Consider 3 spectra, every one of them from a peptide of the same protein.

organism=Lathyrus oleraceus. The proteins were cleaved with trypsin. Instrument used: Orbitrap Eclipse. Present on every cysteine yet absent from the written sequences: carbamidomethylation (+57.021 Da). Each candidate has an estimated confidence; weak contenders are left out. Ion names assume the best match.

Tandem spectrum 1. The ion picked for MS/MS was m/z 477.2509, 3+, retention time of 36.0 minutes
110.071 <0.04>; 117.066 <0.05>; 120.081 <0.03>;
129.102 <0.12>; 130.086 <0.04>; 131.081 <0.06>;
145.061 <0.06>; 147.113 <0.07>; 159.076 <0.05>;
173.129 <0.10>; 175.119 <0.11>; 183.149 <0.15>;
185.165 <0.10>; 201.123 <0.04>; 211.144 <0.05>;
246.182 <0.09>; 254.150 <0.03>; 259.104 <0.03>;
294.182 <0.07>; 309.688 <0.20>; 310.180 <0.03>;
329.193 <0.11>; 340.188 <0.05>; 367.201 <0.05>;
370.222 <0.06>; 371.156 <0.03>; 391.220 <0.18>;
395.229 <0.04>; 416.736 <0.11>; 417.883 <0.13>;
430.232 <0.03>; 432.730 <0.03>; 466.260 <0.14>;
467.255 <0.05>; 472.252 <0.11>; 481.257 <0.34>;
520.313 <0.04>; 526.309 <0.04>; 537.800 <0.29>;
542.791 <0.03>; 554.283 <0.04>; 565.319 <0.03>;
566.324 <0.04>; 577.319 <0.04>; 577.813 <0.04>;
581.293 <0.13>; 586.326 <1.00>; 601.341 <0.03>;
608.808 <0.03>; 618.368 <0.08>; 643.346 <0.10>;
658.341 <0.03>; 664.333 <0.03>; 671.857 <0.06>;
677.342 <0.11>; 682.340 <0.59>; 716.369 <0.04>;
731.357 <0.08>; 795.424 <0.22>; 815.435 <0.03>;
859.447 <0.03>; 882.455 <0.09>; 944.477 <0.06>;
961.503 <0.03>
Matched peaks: a2+ at 117.066; b2+ at 145.061; int(SL-CO) at 173.129; y1+ at 175.119; int(PI-CO) at 183.149; int(SL) at 201.123; int(PI) at 211.144; b3+ at 259.104; y5++ at 309.688; int(PIE) at 340.188; y6++ at 367.201; y10+++ at 391.220; y7++ at 416.736; y8-H2O++ at 472.252; y8++ at 481.257; y9++ at 537.800; int(PIEVD) at 554.283; y10-H2O++ at 577.319; y10-NH3++ at 577.813; y10++ at 586.326; y5-NH3+ at 601.341; y5+ at 618.368; y11++ at 643.346; y12++ at 671.857; y6-NH3+ at 716.369; y7-NH3+ at 815.435; y8-NH3+ at 944.477; y8+ at 961.503
Rank 1: SGNPIEVDSSLRR
ID confidence: 0.99
Looks chimeric with: ASITDATFK, charge 2, m/z 477.25; its peaks: y1+ at 147.113; b2+ at 159.076; y2+ at 294.182; y3+ at 395.229; y5+ at 581.293; y6+ at 682.340; y7+ at 795.424; y8+ at 882.455

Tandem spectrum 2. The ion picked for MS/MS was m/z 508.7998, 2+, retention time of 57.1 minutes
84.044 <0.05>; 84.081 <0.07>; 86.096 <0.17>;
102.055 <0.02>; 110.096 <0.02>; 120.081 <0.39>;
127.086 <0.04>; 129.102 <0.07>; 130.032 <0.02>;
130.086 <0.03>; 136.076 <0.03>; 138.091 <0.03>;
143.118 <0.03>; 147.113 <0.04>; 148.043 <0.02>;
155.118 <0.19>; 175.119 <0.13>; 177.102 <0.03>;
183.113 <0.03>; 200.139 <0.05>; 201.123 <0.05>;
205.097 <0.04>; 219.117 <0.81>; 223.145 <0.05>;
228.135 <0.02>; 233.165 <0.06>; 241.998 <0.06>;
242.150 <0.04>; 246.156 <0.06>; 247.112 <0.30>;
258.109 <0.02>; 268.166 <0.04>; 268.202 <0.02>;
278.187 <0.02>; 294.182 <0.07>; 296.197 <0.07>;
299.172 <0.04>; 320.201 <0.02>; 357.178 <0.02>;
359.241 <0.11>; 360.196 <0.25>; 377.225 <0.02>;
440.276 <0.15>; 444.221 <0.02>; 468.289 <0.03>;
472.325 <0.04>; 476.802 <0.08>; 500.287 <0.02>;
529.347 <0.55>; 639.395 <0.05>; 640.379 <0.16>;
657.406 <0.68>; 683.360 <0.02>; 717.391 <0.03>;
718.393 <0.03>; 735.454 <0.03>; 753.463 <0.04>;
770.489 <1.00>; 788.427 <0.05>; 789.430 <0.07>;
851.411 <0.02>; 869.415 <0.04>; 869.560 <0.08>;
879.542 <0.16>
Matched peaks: immonium Q-NH3 at 84.044; immonium L/I at 86.096; y1+ at 175.119; b2-CH4SO+ at 183.113; a2+ at 219.117; int(LQ) at 242.150; y2+ at 246.156; b2+ at 247.112; b3-CH4SO+ at 296.197; int(LQG) at 299.172; y3+ at 359.241; b3+ at 360.196; y4+ at 472.325; prec-CH4SO++ at 476.802; prec-NH3++ at 500.287; y5+ at 529.347; y6-NH3+ at 640.379; y6+ at 657.406; y7-NH3+ at 753.463; y7+ at 770.489; y8+ at 869.560
Rank 1: M[+15.9949]VLQGILAR
ID confidence: 0.99

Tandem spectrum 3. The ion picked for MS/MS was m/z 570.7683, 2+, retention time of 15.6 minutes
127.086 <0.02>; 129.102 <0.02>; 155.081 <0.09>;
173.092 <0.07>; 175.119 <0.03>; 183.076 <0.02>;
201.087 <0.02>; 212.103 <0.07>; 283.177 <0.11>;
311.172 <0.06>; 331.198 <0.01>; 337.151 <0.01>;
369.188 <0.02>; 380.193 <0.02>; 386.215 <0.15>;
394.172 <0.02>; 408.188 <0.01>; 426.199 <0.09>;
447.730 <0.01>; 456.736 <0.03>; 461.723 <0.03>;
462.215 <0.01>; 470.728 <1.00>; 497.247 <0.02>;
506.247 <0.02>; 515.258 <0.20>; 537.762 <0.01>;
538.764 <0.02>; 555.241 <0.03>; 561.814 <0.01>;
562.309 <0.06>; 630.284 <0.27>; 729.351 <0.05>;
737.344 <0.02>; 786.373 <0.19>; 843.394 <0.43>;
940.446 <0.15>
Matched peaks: int(PG-CO) at 127.086; int(PG) at 155.081; a2+ at 173.092; y1+ at 175.119; b2-H2O+ at 183.076; b2+ at 201.087; int(PN) at 212.103; int(PGGV) at 311.172; b4-H2O+ at 337.151; y3-NH3+ at 369.188; y3+ at 386.215; b5-H2O+ at 394.172; int(PGGVD) at 426.199; y9-H2O++ at 461.723; y9-NH3++ at 462.215; y9++ at 470.728; y4-H2O+ at 497.247; y10++ at 506.247; y4+ at 515.258; int(PGGVDE) at 555.241; y5+ at 630.284; y6+ at 729.351; y7+ at 786.373; y8+ at 843.394; y9+ at 940.446
Rank 1: EAPGGVDEPNR
ID confidence: 0.99

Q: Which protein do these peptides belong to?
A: Zeaxanthin epoxidase, chloroplastic (KIW84_042651, A0A9D4XFT2, Pisum sativum).

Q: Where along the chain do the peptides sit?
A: MVLQGILAR (194-202), EAPGGVDEPNR (312-322), SGNPIEVDSSLRR (411-423).

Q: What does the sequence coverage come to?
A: That is 33 of 664 residues, so 5%.